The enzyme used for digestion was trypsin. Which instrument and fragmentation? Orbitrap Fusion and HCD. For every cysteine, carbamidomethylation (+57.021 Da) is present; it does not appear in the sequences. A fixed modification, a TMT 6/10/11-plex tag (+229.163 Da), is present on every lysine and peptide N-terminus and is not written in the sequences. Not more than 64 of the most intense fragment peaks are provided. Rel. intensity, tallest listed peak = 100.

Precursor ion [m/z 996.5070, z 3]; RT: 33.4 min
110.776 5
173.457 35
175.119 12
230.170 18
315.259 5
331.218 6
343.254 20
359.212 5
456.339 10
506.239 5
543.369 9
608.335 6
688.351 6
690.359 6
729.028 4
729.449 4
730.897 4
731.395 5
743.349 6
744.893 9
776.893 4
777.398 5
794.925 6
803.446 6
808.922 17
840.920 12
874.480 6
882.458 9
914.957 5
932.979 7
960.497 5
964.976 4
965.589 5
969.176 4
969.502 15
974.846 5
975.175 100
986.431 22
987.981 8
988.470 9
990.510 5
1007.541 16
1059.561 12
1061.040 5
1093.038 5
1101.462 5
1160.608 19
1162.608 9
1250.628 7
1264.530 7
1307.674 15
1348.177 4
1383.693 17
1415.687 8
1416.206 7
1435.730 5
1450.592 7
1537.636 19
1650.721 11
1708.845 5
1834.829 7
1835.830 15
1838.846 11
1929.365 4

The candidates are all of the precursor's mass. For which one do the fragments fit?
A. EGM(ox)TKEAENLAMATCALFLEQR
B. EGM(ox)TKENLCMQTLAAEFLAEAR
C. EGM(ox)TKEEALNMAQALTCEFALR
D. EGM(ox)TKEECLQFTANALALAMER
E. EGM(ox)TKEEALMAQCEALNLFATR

Pick D, EGM(ox)TKEECLQFTANALALAMER. The counts of b and y ions that match are 3 for A, 3 for B, 4 for C, 16 for D and 4 for E.

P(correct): 99%
Annotated peaks:
ion	m/z
y1	175.12
y4	506.24
y6	690.36
y7	803.45
y8	874.48
y10	1059.56
y11	1160.61
y12	1307.67
y13	1435.73
y15	1708.85
y18++	1162.61
b1	359.21
b9++	776.89
b10++	840.92
b12++	964.98
b15++	1093.04
a1	331.22
parent-CH4SO+++	975.18
parent-H2O+++	990.51
tag ion	230.17
b9++ M+1	777.40
Probable second peptide in the scan: LISWYDNEFGYSNR/2 at m/z 996.99, with b2 456.34, b3 543.37, b4 729.45, y6 743.35, y8 986.43, b6 1007.54, y9 1101.46, b8 1250.63, y10 1264.53, y11 1450.59, y12 1537.64, y13 1650.72